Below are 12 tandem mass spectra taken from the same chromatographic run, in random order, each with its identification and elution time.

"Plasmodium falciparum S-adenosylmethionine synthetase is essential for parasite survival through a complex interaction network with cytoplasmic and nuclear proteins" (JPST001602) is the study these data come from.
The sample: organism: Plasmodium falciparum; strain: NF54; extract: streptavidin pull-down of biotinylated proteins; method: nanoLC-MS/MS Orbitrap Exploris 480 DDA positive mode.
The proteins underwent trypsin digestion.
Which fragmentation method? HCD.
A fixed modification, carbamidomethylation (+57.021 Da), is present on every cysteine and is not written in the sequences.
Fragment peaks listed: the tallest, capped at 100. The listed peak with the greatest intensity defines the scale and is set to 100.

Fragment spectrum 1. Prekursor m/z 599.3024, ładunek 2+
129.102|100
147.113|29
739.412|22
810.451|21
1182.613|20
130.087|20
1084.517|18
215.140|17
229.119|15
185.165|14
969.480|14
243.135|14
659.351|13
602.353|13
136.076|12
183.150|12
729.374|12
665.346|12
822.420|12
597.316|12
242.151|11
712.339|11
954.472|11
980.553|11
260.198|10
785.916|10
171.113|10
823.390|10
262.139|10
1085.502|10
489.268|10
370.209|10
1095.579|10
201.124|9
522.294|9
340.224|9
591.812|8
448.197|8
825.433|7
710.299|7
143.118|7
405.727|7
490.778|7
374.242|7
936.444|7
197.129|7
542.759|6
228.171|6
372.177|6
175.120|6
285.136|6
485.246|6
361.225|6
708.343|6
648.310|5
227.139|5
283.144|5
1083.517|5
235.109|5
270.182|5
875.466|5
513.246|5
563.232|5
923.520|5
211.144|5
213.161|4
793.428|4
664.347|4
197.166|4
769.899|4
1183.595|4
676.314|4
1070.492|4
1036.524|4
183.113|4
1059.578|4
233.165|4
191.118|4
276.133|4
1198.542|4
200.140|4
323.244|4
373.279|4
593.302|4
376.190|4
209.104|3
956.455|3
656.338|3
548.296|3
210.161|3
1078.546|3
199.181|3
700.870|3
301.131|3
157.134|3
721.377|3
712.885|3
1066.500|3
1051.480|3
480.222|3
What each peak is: 147.113 [y1 +K], 262.139 [y2 +D], 522.294 [y4 +FI], 659.351 [y5 +H], 822.420 [y6 +Y], 969.480 [y7 +F], 485.246 [y7^2], 1084.517 [y8 +D], 542.759 [y8^2], 229.119 [b2 +ID], 376.190 [b3 +F], 676.314 [b5 +YH], 823.390 [b6 +F], 936.444 [b7 +I], 1051.480 [b8 +D], 129.102 [y1-18], 130.087 [y1-17], 1066.500 [y8-18], 201.124 [a2], 448.197 [internal FYH], 513.246 [internal HFID], 136.076 [immonium Y]
Possible identities:
1. IDFYHFIDK (very high)
Elution time: 33.0 minutes

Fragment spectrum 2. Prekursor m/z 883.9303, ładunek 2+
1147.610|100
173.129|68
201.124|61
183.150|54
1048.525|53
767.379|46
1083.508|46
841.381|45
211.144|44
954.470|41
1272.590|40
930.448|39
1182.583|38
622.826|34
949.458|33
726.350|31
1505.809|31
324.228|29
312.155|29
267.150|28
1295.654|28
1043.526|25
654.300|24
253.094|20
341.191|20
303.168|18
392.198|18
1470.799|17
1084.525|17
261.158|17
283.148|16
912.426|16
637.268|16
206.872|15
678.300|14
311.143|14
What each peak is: 261.158 [y2 +NK], 392.198 [y3 +M], 654.300 [y5 +FD], 767.379 [y6 +L], 930.448 [y7 +Y], 1043.526 [y8 +L], 1272.590 [y10 +ND], 201.124 [b2 +SL], 637.268 [y5-17], 912.426 [y7-18], 173.129 [a2]
Possible identities:
1. SLFFNDLYLFDMNK (very high)
Elution time: 45.7 minutes

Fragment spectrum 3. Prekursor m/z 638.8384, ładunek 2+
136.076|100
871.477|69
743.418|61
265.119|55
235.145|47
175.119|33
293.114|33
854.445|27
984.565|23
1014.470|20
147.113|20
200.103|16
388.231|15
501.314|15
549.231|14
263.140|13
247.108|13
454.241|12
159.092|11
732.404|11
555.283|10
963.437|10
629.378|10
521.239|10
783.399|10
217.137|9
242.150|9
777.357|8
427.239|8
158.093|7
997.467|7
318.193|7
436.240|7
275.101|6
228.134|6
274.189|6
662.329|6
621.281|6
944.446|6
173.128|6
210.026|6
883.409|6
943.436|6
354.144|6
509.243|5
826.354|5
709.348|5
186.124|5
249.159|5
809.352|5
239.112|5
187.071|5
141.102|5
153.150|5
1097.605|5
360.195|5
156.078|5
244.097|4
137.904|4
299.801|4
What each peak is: 175.119 [y1 +R], 274.189 [y2 +V], 388.231 [y3 +N], 501.314 [y4 +I], 629.378 [y5 +Q], 743.418 [y6 +N], 871.477 [y7 +Q], 436.240 [y7^2], 984.565 [y8 +I], 293.114 [b2 +EY], 158.093 [y1-17], 854.445 [y7-17], 275.101 [b2-18], 265.119 [a2], 228.134 [internal IN], 242.150 [internal IQ], 136.076 [immonium Y]
Possible identities:
1. EYIQNQINVR (very high)
Elution time: 22.6 minutes

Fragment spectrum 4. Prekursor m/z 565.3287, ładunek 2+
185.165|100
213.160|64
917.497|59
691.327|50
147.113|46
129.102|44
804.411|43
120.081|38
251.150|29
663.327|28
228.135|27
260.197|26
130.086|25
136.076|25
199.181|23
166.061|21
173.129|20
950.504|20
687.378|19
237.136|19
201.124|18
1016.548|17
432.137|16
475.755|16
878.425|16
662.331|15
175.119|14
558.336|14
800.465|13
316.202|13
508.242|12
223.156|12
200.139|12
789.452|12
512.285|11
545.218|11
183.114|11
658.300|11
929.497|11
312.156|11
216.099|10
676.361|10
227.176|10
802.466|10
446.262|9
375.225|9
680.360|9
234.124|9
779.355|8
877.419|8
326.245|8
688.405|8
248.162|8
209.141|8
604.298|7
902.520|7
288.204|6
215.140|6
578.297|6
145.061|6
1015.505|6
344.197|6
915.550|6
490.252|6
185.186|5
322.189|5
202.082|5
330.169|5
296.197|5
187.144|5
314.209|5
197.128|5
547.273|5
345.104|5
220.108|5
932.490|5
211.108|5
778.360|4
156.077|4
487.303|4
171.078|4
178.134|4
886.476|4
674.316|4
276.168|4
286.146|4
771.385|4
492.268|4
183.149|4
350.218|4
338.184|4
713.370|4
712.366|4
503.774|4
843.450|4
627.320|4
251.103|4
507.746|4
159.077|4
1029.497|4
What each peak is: 147.113 [y1 +K], 260.197 [y2 +I], 375.225 [y3 +D], 490.252 [y4 +D], 604.298 [y5 +N], 691.327 [y6 +S], 804.411 [y7 +I], 917.497 [y8 +I], 213.160 [b2 +IV], 326.245 [b3 +I], 129.102 [y1-18], 130.086 [y1-17], 185.165 [a2], 296.197 [internal IIS-18], 314.209 [internal IIS], 345.104 [internal NDD], 432.137 [internal SNDD]
Possible identities:
1. IVIISNDDIK (very high)
Elution time: 27.3 minutes

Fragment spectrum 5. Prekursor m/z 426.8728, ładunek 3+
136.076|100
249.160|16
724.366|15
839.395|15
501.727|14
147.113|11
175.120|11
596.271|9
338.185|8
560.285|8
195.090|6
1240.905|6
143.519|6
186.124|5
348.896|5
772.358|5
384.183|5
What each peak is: 175.120 [y1 +R], 338.185 [y2 +Y], 596.271 [y4 +EE], 724.366 [y5 +K], 839.395 [y6 +D], 249.160 [a2], 136.076 [immonium Y]
Possible identities:
1. YLYDKEEYR (very high)
Elution time: 18.6 minutes

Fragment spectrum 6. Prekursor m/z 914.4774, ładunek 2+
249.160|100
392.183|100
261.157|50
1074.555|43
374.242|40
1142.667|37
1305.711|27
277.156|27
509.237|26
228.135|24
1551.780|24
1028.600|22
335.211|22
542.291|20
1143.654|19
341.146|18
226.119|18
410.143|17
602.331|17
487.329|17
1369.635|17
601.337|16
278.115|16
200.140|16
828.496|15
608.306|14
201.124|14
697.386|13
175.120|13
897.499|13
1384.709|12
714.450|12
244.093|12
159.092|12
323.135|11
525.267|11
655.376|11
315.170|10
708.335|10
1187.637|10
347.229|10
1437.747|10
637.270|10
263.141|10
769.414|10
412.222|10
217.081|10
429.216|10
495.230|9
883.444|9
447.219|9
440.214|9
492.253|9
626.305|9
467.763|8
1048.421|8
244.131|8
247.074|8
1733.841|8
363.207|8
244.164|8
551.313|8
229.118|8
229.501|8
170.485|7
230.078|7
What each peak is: 261.157 [y2 +NK], 374.242 [y3 +I], 487.329 [y4 +I], 714.450 [y6 +IN], 828.496 [y7 +N], 1028.600 [y9 +LS], 1142.667 [y10 +N], 1305.711 [y11 +Y], 1551.780 [y13 +DM], 277.156 [b2 +YI], 392.183 [b3 +D], 244.131 [y2-17], 897.499 [y8-18], 249.160 [a2], 200.140 [internal NL-28], 201.124 [internal LS], 228.135 [internal NL], 229.118 [internal ID], 247.074 [internal DM], 278.115 [internal YN], 315.170 [internal NLS]
Possible identities:
1. YIDMYNLSNINIINK (high)
Elution time: 37.6 minutes

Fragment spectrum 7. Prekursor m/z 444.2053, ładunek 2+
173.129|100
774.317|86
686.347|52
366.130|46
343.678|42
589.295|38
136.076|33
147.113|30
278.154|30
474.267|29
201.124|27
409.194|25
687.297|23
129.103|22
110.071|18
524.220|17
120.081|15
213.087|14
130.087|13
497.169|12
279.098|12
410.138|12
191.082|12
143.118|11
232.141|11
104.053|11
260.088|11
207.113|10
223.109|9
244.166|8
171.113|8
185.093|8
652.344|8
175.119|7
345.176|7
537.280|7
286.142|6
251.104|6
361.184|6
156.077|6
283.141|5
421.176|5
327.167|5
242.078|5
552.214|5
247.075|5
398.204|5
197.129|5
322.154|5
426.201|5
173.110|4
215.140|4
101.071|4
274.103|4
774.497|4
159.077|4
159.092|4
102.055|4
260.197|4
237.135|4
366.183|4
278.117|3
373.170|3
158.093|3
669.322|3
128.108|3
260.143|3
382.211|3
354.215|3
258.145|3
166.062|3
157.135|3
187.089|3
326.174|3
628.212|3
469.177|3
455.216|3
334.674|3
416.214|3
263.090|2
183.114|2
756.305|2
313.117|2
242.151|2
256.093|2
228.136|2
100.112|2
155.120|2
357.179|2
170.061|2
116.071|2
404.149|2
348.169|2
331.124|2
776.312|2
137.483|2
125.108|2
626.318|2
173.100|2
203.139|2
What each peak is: 147.113 [y1 +K], 278.154 [y2 +M], 409.194 [y3 +M], 524.220 [y4 +D], 774.317 [y6 +SY], 201.124 [b2 +IS], 129.103 [y1-18], 130.087 [y1-17], 260.143 [y2-18], 756.305 [y6-18], 183.114 [b2-18], 173.129 [a2], 366.130 [internal SYD], 410.138 [internal YDM], 497.169 [internal SYDM], 104.053 [immonium M], 136.076 [immonium Y]
Possible identities:
1. ISYDMMK (very high)
Elution time: 23.0 minutes

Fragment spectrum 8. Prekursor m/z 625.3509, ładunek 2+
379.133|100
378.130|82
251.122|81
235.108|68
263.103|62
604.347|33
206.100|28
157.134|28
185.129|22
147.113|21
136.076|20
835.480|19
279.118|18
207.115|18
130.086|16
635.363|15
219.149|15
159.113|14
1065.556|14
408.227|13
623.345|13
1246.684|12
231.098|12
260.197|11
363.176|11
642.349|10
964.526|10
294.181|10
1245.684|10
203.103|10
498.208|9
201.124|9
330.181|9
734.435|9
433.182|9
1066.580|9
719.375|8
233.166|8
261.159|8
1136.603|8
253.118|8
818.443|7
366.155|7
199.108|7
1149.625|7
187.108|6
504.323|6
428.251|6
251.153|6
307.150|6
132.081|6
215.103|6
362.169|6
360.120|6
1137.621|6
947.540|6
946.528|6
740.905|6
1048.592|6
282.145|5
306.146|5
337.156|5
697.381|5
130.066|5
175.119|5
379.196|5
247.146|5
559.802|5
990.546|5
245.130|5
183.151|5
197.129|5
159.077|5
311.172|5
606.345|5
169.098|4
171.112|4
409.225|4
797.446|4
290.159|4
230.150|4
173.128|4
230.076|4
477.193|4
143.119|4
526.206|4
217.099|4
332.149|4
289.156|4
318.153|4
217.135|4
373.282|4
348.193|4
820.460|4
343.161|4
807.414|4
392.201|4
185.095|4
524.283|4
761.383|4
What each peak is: 147.113 [y1 +K], 260.197 [y2 +L], 373.282 [y3 +I], 504.323 [y4 +M], 635.363 [y5 +M], 734.435 [y6 +V], 835.480 [y7 +T], 964.526 [y8 +E], 1136.603 [y10 +AT], 185.129 [b2 +LA], 130.086 [y1-17], 524.283 [y9-18^2], 559.802 [y10-18^2], 157.134 [a2]
Possible identities:
1. LATETVMMILK (very high)
Elution time: 37.4 minutes

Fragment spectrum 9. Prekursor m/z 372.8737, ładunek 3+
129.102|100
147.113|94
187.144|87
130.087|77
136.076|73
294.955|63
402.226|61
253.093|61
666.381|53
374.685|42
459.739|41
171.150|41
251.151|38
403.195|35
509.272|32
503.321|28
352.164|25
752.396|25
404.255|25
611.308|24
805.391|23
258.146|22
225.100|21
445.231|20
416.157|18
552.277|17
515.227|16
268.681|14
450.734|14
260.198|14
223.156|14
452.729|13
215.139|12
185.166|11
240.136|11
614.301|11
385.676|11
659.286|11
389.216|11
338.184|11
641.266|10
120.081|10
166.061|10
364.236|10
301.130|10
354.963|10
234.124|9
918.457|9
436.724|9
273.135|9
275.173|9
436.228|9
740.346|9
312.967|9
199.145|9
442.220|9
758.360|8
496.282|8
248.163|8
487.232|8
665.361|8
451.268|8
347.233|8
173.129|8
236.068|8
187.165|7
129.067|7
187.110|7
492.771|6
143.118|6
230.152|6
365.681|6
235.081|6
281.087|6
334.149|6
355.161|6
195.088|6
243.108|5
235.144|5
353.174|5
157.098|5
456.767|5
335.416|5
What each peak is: 147.113 [y1 +K], 260.198 [y2 +L], 347.233 [y3 +S], 404.255 [y4 +G], 503.321 [y5 +V], 666.381 [y6 +Y], 402.226 [y7^2 +H], 918.457 [y8 +D], 459.739 [y8^2], 509.272 [y9^2 +V], 199.145 [b2 +VV], 614.301 [b5 +DHY], 129.102 [y1-18], 130.087 [y1-17], 450.734 [y8-18^2], 171.150 [a2], 240.136 [internal GSL-18], 258.146 [internal GSL], 352.164 [internal VDH], 416.157 [internal DHY], 515.227 [internal VDHY], 136.076 [immonium Y]
Possible identities:
1. VVDHYVGSLK (very high)
Elution time: 19.2 minutes

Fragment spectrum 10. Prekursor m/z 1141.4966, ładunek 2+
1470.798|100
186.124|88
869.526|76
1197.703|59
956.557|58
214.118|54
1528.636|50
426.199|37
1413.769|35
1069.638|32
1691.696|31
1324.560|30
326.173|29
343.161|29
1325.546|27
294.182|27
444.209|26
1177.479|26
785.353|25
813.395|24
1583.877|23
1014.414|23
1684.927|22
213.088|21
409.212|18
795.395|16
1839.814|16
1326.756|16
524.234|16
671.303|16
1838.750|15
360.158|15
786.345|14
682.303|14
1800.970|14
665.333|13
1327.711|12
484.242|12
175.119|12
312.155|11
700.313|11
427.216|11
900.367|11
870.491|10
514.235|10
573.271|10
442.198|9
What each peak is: 294.182 [y2 +FK], 409.212 [y3 +D], 524.234 [y4 +D], 671.303 [y5 +F], 785.353 [y6 +N], 900.367 [y7 +D], 1014.414 [y8 +N], 1177.479 [y9 +Y], 1324.560 [y10 +F], 1528.636 [y12 +GF], 1691.696 [y13 +Y], 1838.750 [y14 +F], 214.118 [b2 +NV], 343.161 [b3 +E], 444.209 [b4 +T], 426.199 [b4-18], 573.271 [b5-18], 186.124 [a2]
Possible identities:
1. NVETFYGFFYNDNFDDFK (very high)
Elution time: 42.7 minutes

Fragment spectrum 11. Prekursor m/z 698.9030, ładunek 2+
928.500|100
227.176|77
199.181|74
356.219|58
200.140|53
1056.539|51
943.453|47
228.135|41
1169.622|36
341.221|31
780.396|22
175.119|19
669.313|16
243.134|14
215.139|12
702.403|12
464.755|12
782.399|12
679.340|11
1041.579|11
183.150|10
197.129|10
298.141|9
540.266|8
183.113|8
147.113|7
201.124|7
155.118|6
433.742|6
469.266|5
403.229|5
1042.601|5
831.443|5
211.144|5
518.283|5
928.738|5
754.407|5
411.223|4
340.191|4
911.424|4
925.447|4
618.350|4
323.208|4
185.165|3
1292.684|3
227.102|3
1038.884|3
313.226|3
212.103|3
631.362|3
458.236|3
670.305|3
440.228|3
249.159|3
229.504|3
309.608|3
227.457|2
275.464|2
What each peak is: 147.113 [y1 +K], 518.283 [y4 +EEL], 631.362 [y5 +L], 702.403 [y6 +A], 831.443 [y7 +E], 928.500 [y8 +P], 464.755 [y8^2], 1041.579 [y9 +I], 227.176 [b2 +LL], 356.219 [b3 +E], 199.181 [a2], 183.150 [internal IP-28], 211.144 [internal IP], 215.139 [internal LE-28], 227.102 [internal PE], 243.134 [internal LE], 298.141 [internal PEA], 411.223 [internal IPEA], 540.266 [internal PEALE], 669.313 [internal PEALEE]
Possible identities:
1. LLEIPEALEELK (very high)
Likely also present: NLLLYTFELDR [z=2] - 175.119 [y1], 228.135 [b2], 341.221 [b3], 403.229 [y3], 679.340 [y5], 780.396 [y6], 943.453 [y7], 1056.539 [y8], 1169.622 [y9]
Elution time: 40.3 minutes

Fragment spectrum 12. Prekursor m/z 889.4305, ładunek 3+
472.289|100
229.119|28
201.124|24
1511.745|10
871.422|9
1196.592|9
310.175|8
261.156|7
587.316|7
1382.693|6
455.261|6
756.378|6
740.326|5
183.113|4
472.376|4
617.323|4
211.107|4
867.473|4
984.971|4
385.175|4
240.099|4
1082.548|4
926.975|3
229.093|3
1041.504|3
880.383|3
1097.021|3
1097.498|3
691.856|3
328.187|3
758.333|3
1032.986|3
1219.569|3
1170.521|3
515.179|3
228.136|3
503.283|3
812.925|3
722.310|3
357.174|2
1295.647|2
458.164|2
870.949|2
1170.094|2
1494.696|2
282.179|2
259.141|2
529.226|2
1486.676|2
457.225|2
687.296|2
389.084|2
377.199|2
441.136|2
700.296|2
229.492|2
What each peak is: 261.156 [y2 +NK], 503.283 [y4 +EI], 617.323 [y5 +N], 867.473 [y7 +HI], 1082.548 [y9 +TN], 1196.592 [y10 +N], 1295.647 [y11 +V], 1382.693 [y12 +S], 691.856 [y12^2], 1511.745 [y13 +E], 756.378 [y13^2], 812.925 [y14^2 +I], 926.975 [y16^2 +NN], 1041.504 [y18^2 +ND], 1219.569 [y21^2 +VEQ], 229.119 [b2 +EV], 328.187 [b3 +V], 457.225 [b4 +E], 1494.696 [y13-17], 1032.986 [y18-17^2], 1097.021 [y19-17^2], 211.107 [b2-18], 310.175 [b3-18], 201.124 [a2], 228.136 [internal NI], 229.093 [internal NN], 357.174 [internal VEQ], 458.164 [internal NDNN]
Possible identities:
1. EVVEQNDNNIESVNTNHINEINK (very high)
Elution time: 22.6 minutes